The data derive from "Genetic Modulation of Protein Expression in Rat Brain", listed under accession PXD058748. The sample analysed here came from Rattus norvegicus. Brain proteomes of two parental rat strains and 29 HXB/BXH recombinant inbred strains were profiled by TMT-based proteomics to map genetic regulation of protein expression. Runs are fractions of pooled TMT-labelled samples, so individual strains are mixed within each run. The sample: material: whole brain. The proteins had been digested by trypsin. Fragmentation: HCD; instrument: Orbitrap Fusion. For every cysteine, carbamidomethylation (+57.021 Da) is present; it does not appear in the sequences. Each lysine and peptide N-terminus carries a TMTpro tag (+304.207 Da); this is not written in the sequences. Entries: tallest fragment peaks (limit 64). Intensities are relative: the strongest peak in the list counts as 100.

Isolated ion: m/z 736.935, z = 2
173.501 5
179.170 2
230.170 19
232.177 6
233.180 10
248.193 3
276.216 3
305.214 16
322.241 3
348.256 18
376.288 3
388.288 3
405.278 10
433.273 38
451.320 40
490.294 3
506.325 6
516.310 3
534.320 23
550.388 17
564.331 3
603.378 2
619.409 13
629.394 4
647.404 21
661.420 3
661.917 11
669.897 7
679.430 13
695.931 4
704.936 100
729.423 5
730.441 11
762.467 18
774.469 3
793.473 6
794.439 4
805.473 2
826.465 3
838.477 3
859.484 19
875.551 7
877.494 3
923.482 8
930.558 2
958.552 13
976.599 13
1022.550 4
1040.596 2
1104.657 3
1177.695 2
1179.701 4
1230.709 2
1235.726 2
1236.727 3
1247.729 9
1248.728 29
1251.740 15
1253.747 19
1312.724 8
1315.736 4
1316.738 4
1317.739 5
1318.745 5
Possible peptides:
1) QTLM(+15.99)EVK: firm
PTMs: oxidation on M4
Explained intensity: 62%
Backbone bonds with an ion: 6 of 6
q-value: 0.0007
Protein match: Hexokinase-1 (Hk1, P05708)
Species: Rattus norvegicus
Fragment annotation:
451.320	y1
550.388	y2
679.430	y3
826.465	y4
1040.596	y6
433.273	b1
534.320	b2
647.404	b3
794.439	b4
923.482	b5
1022.550	b6
661.420	y3-H2O
762.467	y4-CH4SO
875.551	y5-CH4SO
976.599	y6-CH4SO
516.310	b2-H2O
629.394	b3-H2O
730.441	b4-CH4SO
859.484	b5-CH4SO
958.552	b6-CH4SO
405.278	a1
506.325	a2
619.409	a3
704.936	precursor-CH4SO^2
305.214	intact tag